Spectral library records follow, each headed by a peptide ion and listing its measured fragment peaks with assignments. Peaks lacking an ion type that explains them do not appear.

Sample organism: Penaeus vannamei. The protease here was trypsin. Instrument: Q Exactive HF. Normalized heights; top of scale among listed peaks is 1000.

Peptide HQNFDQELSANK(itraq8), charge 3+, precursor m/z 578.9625
- 102.055/249 (immonium E)
- 110.071/456 (immonium H)
- 266.123/196 (b2)
- 451.315/1000 (y1)
- 527.235/157 (b4)
- 565.359/392 (y2)
- 636.394/206 (y3)
- 642.264/345 (b5)
- 723.429/364 (y4)
- 770.318/266 (b6)
- 899.363/445 (b7)
Confidence: near certain, 99%